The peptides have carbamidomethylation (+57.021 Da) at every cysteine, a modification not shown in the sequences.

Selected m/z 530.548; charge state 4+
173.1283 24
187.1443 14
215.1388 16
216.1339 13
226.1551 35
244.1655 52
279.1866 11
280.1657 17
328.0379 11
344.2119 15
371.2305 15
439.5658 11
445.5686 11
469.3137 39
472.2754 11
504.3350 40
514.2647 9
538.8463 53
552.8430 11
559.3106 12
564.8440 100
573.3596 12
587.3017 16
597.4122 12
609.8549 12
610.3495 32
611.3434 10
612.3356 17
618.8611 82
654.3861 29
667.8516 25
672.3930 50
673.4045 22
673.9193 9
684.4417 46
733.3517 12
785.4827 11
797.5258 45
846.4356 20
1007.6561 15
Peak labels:
  244.1655 y(2)
  469.3137 y(4)
  597.4122 y(5)
  684.4417 y(6)
  797.5258 y(7)
  1007.6561 y(9)
  504.3350 y(9)(2+)
  667.8516 y(11)(2+)
  445.5686 y(11)(3+)
  371.2305 b(3)
  672.3930 b(6)
  785.4827 b(7)
  226.1551 y(2)-H2O
  538.8463 y(10)-H3PO4(2+)
  618.8611 y(11)-H3PO4(2+)
  654.3861 b(6)-H2O
  187.1443 internal LT-CO
  215.1388 internal LT
  216.1339 internal SK
  328.0379 internal CS(+79.97)
  472.2754 internal KELT
Matches:
1. IKELTSICS(+79.97)PIISKPKPK (99%)
Modifications: phosphorylation on S9; Calculated mass: 2118.1524 Da; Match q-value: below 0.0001; Protein match: Heat shock 70 kDa protein 4 (Hspa4, Q61316); Location: 773-790; Species: Mus musculus; Measured neutral mass: 2118.163 Da; Stretches of unproven order: I1-E3, L4-S6, C8-S9, P10-I11, P15-K16, P17-K18

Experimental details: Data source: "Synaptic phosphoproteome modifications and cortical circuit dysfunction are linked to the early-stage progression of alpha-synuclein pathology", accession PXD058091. Sample species: Mus musculus. Digestion was done with trypsin. Instrument: Orbitrap Fusion Lumos, HCD.